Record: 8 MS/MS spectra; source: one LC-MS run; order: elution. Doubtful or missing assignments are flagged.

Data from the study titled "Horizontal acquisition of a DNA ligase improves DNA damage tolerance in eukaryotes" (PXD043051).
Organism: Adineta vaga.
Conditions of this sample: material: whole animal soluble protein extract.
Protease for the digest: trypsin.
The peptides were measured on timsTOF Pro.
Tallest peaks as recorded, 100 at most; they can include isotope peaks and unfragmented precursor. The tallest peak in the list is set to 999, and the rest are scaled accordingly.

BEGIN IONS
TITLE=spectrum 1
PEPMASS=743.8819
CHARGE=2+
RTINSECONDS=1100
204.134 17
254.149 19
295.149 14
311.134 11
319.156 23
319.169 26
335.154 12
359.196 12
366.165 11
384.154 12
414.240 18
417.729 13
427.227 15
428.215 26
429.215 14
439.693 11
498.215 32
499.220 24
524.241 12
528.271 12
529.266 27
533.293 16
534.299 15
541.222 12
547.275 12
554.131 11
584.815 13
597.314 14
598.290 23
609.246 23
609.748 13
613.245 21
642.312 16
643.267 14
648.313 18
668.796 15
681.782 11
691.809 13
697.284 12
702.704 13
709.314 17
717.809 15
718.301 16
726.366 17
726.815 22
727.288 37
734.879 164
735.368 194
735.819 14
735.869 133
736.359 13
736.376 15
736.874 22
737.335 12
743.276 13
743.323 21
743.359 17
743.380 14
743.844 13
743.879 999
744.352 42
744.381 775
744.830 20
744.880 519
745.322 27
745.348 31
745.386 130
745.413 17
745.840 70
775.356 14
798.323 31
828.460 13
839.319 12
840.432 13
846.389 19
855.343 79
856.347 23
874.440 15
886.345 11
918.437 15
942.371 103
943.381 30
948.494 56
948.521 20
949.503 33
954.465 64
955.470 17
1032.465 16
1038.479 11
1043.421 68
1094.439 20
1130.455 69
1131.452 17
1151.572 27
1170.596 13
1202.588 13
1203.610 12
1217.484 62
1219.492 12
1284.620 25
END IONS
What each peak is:
204.134 → y2
319.156 → y3
533.293 → y5
597.314 → b5
642.312 → b11++
648.313 → y6
709.314 → b6-NH3
734.879 → prec-H2O++
735.368 → prec-NH3++
735.869 → prec-NH3++ iso1
736.376 → prec-NH3++ iso2
736.874 → prec-NH3++ iso3
743.879 → prec++
744.381 → prec++ iso1
744.880 → prec++ iso2
745.386 → prec++ iso3
954.465 → b8
955.470 → b8 iso1
1038.479 → b9-NH3
1151.572 → b10-NH3
1202.588 → y11
Candidate: QRPSQEIDTLN[Deamidated]GK
Certainty: 45%
Lower-ranked matches: -

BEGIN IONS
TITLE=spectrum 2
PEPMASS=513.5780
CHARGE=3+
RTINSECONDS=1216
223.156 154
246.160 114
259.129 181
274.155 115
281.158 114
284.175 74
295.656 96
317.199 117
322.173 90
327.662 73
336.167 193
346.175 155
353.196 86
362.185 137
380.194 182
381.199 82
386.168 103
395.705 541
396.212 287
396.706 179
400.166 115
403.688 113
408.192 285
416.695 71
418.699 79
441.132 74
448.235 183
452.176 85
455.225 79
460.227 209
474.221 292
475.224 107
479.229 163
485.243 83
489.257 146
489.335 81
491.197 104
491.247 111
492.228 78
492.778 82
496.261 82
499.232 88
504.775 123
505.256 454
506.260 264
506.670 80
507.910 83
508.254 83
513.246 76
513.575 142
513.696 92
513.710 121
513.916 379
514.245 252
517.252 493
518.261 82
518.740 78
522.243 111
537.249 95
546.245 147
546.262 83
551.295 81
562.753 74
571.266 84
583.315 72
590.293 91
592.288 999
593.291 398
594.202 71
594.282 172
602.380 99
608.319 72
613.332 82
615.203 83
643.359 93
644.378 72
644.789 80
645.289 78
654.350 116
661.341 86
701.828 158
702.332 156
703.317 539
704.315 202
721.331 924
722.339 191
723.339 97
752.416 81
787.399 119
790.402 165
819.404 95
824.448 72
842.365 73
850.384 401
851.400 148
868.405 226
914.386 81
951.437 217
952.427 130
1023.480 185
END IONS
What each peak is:
223.156 → a2
246.160 → y2
259.129 → b4++
336.167 → b6++
362.185 → b3-H2O
380.194 → b3
381.199 → b3 iso1
448.235 → y4
474.221 → b8++
489.257 → a4
505.256 → y5
506.260 → y5 iso1
507.910 → prec-NH3+++
513.575 → prec+++
517.252 → b4
537.249 → b10-H2O++
546.245 → b10++
571.266 → y11-H2O++
592.288 → y6
593.291 → y6 iso1
644.789 → y12++
645.289 → y12++ iso1
703.317 → y7-H2O
704.315 → y7-H2O iso1
721.331 → y7
722.339 → y7 iso1
723.339 → y7 iso2
850.384 → y8-H2O
868.405 → y8
951.437 → y9
Candidate: HLEHAT[Dehydrated]FESGMAAR
Certainty: 90%
Lower-ranked matches: -
Modified residues: dehydration on T6
Formula: C66H99N21O20S
Bond coverage: 10 of 13

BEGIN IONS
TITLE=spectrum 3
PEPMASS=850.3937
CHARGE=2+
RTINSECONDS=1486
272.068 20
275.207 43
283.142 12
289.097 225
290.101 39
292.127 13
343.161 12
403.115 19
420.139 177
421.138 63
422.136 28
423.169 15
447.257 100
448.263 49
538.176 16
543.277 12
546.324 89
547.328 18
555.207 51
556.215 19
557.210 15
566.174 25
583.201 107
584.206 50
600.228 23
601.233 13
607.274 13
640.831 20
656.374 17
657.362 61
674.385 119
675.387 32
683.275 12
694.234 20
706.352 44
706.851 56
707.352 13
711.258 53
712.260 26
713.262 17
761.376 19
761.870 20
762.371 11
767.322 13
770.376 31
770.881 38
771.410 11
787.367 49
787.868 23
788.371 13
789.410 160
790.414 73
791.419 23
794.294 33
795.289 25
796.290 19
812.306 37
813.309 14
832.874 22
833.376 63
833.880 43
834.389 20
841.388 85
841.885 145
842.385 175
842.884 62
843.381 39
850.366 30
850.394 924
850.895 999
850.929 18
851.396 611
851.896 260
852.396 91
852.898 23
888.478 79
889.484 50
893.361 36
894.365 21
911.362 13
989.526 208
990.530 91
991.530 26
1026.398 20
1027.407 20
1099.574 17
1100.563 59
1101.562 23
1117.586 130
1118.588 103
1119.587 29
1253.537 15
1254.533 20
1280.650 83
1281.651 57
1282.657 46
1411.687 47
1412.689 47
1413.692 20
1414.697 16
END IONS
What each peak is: none
Candidate: none found

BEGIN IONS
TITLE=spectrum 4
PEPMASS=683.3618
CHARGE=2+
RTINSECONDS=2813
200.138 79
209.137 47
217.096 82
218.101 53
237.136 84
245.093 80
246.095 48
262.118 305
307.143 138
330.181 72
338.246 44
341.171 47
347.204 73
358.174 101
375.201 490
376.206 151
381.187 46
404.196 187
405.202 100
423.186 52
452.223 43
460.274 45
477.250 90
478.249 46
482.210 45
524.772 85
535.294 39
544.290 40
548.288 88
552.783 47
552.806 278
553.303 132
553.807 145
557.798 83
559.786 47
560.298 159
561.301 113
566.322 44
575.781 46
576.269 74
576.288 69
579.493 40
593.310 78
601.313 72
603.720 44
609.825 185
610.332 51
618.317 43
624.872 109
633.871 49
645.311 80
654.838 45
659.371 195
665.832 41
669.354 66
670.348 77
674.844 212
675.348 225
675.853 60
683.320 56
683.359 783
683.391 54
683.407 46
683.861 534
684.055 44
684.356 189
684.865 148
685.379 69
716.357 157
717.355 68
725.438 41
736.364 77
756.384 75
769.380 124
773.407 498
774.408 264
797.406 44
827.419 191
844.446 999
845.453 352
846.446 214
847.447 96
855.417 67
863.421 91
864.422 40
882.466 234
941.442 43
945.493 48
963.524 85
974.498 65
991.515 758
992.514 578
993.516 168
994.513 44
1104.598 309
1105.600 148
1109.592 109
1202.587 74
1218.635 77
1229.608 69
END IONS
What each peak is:
245.093 → b2-NH3
262.118 → b2
307.143 → y2
330.181 → y5++
347.204 → a3
358.174 → b3-NH3
375.201 → b3
376.206 → b3 iso1
404.196 → y3
405.202 → y3 iso1
544.290 → y9-NH3++
552.806 → y9++
553.303 → y9++ iso1
553.807 → y9++ iso2
560.298 → y4
561.301 → y4 iso1
576.288 → b5-NH3
593.310 → b5
601.313 → y10-NH3++
609.825 → y10++
610.332 → y10++ iso1
659.371 → y5
674.844 → prec-NH3++
675.348 → prec-NH3++ iso1
675.853 → prec-NH3++ iso2
683.359 → prec++
683.861 → prec++ iso1
684.356 → prec++ iso2
756.384 → y6-NH3
773.407 → y6
774.408 → y6 iso1
827.419 → y7-NH3
844.446 → y7
845.453 → y7 iso1
945.493 → b8-NH3
974.498 → y8-NH3
991.515 → y8
992.514 → y8 iso1
993.516 → y8 iso2
994.513 → y8 iso3
1104.598 → y9
1105.600 → y9 iso1
1202.587 → b10-NH3
1218.635 → y10
Candidate: FNLFANVRPC[Carbamidomethyl]K
Certainty: 99%
Lower-ranked matches: -
Modified residues: carbamidomethylation on C10
Formula: C62H96N18O15S
Bond coverage: 9 of 10

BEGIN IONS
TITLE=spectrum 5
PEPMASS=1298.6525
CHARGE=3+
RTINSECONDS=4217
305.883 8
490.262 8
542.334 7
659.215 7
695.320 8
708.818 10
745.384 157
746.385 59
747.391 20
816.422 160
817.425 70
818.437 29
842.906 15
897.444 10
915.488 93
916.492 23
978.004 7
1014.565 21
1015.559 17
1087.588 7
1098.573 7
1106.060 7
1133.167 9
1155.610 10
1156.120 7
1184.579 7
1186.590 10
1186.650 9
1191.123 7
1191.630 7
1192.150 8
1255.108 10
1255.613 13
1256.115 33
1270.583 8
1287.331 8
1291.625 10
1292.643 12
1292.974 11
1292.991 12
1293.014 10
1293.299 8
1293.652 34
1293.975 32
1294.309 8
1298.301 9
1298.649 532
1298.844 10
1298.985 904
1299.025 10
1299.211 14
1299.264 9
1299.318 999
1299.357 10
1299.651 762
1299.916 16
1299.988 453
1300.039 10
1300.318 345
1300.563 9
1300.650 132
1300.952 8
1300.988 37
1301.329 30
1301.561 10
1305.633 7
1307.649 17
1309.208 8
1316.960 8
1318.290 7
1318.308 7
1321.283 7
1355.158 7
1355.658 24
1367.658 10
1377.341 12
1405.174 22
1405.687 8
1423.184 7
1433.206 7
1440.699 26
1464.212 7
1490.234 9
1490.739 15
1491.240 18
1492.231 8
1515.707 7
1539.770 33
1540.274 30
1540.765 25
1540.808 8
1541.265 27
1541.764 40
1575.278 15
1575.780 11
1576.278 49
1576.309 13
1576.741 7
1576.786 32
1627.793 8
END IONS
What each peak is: none
Candidate: no reliable match

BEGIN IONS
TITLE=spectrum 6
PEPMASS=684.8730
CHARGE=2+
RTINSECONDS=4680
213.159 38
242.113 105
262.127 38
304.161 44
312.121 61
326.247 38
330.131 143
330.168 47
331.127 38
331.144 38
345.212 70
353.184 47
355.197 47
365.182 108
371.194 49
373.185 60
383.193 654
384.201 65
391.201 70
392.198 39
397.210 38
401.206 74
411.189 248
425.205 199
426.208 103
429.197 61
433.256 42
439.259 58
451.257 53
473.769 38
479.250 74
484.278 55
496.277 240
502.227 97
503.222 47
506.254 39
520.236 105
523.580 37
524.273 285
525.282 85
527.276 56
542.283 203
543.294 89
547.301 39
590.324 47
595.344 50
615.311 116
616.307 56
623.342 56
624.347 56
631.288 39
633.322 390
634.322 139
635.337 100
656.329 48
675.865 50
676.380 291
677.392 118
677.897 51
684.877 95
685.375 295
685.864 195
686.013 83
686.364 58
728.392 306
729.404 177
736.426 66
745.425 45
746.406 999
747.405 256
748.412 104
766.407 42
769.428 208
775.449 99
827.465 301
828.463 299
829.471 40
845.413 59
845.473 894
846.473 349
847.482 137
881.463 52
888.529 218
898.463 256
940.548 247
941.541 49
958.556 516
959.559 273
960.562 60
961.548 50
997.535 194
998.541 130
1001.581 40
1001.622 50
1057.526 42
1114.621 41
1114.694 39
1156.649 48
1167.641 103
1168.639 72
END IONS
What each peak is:
213.159 → VL internal
304.161 → y2
312.121 → b3
326.247 → LVL internal
330.168 → LES internal
373.185 → y3-H2O
383.193 → a4
391.201 → y3
411.189 → b4
425.205 → D[Dehydrated]DVL internal
426.208 → D[Dehydrated]DVL internal iso1
496.277 → a5
502.227 → y4-H2O
520.236 → y4
524.273 → b5
595.344 → a6
615.311 → y5-H2O
623.342 → b6
633.322 → y5
634.322 → y5 iso1
635.337 → y11++
675.865 → prec-H2O++
684.877 → prec++
728.392 → y6-H2O
736.426 → b7
746.406 → y6
747.405 → y6 iso1
748.412 → y6 iso2
827.465 → y7-H2O
828.463 → y7-H2O iso1
829.471 → y7-H2O iso2
845.473 → y7
846.473 → y7 iso1
847.482 → y7 iso2
940.548 → y8-H2O
958.556 → y8
959.559 → y8 iso1
960.562 → y8 iso2
Candidate: VD[Dehydrated]DVLVLLESER
Certainty: 40%
Lower-ranked matches: VDD[Dehydrated]VLVLLESER (confidence 40%)
Same sequence; the site is what is uncertain.

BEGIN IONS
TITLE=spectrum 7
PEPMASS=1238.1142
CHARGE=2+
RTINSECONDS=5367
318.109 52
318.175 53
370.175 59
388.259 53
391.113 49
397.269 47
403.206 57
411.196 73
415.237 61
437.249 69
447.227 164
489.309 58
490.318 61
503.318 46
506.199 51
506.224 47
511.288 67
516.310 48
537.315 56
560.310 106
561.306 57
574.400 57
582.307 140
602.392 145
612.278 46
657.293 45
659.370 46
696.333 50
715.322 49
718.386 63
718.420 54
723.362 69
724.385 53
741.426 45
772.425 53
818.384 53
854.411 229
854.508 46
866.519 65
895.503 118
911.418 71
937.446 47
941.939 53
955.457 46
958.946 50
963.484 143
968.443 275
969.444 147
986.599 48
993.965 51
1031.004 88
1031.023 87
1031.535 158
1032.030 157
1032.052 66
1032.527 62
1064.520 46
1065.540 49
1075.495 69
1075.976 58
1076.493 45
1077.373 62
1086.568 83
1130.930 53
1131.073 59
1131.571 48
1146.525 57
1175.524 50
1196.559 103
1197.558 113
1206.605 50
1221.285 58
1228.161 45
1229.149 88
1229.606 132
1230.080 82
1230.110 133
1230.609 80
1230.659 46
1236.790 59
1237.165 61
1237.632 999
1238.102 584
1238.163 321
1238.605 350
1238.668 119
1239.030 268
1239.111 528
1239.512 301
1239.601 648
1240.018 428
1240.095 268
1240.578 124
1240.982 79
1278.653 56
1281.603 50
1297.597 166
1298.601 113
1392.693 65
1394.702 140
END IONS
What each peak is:
437.249 → y3
489.309 → b4
574.400 → a5
602.392 → b5
696.333 → y6
911.418 → y8
963.484 → b8
968.443 → y9
969.444 → y9 iso1
1064.520 → b9
1196.559 → y11
1197.558 → y11 iso1
1278.653 → b11
1297.597 → y12
1298.601 → y12 iso1
1392.693 → y13-H2O
Candidate: VLIYLDDMTLTDIGSQDGSYVR picked at isotope +1
Certainty: 90%
Lower-ranked matches: -
Modified residues: none
Formula: C108H172N26O38S
Bond coverage: 10 of 21
Source protein: Uncharacterized protein (XAT740_LOCUS20892, A0A815VV15)
Protein positions: 24-45

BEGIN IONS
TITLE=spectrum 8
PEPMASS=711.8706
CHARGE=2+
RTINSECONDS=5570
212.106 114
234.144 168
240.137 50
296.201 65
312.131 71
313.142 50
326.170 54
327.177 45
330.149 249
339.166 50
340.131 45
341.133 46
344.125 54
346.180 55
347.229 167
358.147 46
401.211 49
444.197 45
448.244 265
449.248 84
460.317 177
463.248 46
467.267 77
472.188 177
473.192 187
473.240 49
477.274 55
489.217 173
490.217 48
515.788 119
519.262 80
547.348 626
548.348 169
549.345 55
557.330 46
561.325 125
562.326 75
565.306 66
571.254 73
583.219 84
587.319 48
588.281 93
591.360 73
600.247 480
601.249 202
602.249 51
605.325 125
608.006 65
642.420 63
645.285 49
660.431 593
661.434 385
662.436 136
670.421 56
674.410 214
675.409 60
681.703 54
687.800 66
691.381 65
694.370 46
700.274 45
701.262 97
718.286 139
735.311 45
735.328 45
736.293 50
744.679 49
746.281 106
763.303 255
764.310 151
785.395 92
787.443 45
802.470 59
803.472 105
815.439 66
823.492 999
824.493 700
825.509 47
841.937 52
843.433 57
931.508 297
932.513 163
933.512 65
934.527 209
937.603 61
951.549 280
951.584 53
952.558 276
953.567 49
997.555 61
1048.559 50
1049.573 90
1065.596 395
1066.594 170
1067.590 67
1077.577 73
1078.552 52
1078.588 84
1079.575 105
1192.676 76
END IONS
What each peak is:
234.144 → y2
330.149 → a3
340.131 → b3-H2O
347.229 → y3
358.147 → b3
460.317 → y4
467.267 → y8-H2O++
472.188 → b4
477.274 → YLSL internal
547.348 → y5
548.348 → y5 iso1
583.219 → b5-NH3
600.247 → b5
601.249 → b5 iso1
602.249 → b5 iso2
642.420 → y6-H2O
660.431 → y6
661.434 → y6 iso1
662.436 → y6 iso2
735.311 → a6
746.281 → b6-NH3
763.303 → b6
764.310 → b6 iso1
823.492 → y7
824.493 → y7 iso1
934.527 → y8-NH3
951.549 → y8
952.558 → y8 iso1
953.567 → y8 iso2
1048.559 → y9-NH3
1065.596 → y9
1066.594 → y9 iso1
1067.590 → y9 iso2
Candidate: C[Pyro-carbamidomethyl]TINQYLSLISK
Certainty: 70%
Lower-ranked matches: -